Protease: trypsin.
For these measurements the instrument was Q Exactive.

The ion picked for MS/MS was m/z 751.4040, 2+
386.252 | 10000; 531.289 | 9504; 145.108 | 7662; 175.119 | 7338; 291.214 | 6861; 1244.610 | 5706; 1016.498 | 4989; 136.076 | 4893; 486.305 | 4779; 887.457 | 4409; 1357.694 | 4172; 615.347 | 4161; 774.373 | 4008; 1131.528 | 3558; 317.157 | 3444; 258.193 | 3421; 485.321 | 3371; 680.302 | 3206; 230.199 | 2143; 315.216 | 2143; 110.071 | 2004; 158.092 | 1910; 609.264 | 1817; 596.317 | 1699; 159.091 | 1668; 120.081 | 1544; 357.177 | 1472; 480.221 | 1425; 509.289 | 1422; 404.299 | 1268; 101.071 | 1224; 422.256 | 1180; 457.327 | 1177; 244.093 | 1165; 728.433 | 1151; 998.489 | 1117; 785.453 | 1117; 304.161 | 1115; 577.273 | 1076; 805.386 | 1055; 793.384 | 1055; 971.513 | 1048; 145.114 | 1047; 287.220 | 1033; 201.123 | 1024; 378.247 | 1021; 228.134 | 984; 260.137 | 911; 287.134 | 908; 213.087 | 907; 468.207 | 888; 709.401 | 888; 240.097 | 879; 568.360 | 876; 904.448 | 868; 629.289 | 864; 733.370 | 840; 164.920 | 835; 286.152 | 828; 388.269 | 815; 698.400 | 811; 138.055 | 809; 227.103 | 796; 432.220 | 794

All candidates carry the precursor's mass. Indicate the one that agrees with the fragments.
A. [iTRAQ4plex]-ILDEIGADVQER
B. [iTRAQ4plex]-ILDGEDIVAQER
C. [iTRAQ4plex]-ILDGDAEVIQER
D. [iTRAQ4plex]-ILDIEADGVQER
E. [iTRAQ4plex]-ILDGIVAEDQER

Candidate A.

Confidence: 99%
Ion assignments: 531.289 -> y4, 145.108 -> intact tag, 175.119 -> y1, 1244.610 -> y11, 1016.498 -> y9, 486.305 -> b3, 887.457 -> y8, 615.347 -> b4, 774.373 -> y7, 1131.528 -> y10, 258.193 -> b1, 230.199 -> a1, 158.092 -> y1-NH3, 357.177 -> internal-VQE, 101.071 -> Q immonium, 244.093 -> internal-GAD, 728.433 -> b5, 998.489 -> y9-H2O, 785.453 -> b6, 304.161 -> y2, 971.513 -> b8, 228.134 -> internal-VQ, 287.134 -> y2-NH3, 629.289 -> y5-NH3, 286.152 -> y2-H2O, 432.220 -> y3